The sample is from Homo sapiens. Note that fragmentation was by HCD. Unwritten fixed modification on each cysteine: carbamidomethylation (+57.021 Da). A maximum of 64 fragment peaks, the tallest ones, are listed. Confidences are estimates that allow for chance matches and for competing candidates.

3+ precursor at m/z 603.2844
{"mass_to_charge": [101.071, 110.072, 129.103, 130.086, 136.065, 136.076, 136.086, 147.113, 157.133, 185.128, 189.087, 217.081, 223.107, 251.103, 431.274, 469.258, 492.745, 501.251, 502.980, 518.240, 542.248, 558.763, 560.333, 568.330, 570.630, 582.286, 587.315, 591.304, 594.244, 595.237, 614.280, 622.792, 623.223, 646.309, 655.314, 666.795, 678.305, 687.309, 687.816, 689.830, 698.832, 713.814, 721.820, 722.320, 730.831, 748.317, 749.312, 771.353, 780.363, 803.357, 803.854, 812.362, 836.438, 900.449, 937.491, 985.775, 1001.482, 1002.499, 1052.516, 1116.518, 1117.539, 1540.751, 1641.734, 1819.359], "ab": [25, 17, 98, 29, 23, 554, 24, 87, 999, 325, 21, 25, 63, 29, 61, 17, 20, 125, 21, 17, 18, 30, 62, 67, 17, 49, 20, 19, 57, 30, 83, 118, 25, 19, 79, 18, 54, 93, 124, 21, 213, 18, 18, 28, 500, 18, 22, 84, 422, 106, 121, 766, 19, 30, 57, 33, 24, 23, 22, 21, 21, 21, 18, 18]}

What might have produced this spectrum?
AIYSEQDTGQM[Oxidation]HRQK [99%]

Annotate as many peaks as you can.
ion	m/z
a2	157.133
y13++	812.362
imm(Y)	136.076
y12++	730.831
y13-CH4SO++	780.363
b2	185.128
y12-CH4SO++	698.832
y8++	501.251
y11++ isotope	687.816
y13-NH3++	803.854
y10++	622.792
y13-H2O++	803.357
y1-H2O	129.103
y11++	687.309
y1	147.113
y10-NH3++	614.280
y11-CH4SO++	655.314
y4	568.330
YS-CO internal	223.107
y3	431.274
y8-CH4SO	937.491
y11-H2O++	678.305
y9++	558.763
y7	900.449
y1-NH3	130.086
YS internal	251.103
y12-NH3++	722.320
SE internal	217.081
imm(Q)	101.071
y8	1001.482
y9-CH4SO	1052.516
y9	1116.518
SE-CO internal	189.087
y12-H2O++	721.820
imm(H)	110.072

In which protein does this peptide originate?
Pyruvate carboxylase, mitochondrial (PC, P11498), residues 65 to 79.

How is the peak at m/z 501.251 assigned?
m/z 501.251 is y8++: the last 8 residues (TGQMHRQK), charge 2+.